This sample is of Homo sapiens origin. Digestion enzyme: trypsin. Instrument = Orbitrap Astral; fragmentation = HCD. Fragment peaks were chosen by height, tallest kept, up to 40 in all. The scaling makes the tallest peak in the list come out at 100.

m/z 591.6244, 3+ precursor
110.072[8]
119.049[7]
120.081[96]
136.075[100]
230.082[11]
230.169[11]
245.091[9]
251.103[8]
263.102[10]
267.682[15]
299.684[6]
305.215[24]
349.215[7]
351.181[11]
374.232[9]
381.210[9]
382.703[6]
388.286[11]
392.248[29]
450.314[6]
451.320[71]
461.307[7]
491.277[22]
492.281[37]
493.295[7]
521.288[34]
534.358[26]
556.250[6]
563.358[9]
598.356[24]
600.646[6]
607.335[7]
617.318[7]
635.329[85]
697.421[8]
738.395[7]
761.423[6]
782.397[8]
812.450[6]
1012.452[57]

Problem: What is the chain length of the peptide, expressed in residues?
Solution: 9 residues in total.

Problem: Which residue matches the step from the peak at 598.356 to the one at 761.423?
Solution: The peaks are 163.067 apart, matching tyrosine (Y) with residue mass 163.063.

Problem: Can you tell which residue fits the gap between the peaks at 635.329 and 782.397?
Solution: The match is phenylalanine (F): gap 147.068, residue mass 147.068.

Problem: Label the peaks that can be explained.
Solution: 136.075 = immonium Y | 120.081 = immonium F | 635.329 = b3 | 451.320 = y1 | 1012.452 = b6 | 521.288 = b2 | 392.248 = b1 | 534.358 = y2-CH4SO | 305.215 = cleaved tag | 598.356 = y2 | 267.682 = y2-CH4SO 2+ | 263.102 = int FD | 381.210 = y3 2+ | 782.397 = b4 | 697.421 = y3-CH4SO | 493.295 = a2 | 607.335 = a3 | 617.318 = b3-H2O | 349.215 = y3-CH4SO 2+ | 761.423 = y3 | 299.684 = y2 2+ | 812.450 = y4-CH4SO

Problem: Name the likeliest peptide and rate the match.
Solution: [TMTpro]-SENFDDYM[Oxidation]K[TMTpro] [confident]

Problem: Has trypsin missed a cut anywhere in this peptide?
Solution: None.